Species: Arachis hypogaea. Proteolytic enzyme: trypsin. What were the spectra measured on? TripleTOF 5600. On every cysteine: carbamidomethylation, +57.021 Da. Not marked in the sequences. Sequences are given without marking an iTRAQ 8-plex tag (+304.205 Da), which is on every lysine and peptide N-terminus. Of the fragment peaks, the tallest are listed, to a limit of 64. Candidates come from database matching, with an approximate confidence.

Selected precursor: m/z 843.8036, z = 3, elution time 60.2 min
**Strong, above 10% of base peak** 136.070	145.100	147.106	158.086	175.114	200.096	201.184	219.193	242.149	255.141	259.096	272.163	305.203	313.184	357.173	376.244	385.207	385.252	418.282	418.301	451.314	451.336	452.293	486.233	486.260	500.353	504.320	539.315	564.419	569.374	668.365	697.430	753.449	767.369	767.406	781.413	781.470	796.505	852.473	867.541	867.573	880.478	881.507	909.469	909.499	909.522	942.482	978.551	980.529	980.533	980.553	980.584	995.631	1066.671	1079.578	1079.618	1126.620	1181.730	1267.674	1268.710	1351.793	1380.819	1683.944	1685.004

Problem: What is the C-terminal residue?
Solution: Arginine, symbol R.

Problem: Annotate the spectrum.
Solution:
y3 +LPR 385.252
y5 +AI 569.374
y6 +Q 697.430
y7 +V 796.505
y8 +A 867.541
y13 1351.793
b1 +A 376.244
b2 +Y 539.315
b3 +E 668.365
b5 +LQ 909.499
b6 +A 980.533
b7 +V 1079.618
y2-NH3 255.141
a5 881.507
int VGLD 385.207

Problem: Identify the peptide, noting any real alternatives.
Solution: AYELQAVVGLDAQAVQAILPR
Certainty: near certain
Also possible: nothing close

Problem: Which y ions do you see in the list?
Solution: y3, y5, y6, y7, y8 and y13.

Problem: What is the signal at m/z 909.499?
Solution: For m/z 909.499, the assignment is b5: the first 5 residues (AYELQ), charge 1+.

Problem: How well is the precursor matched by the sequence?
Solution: Since the calculated m/z is 843.8163, the error works out to -15.0 ppm.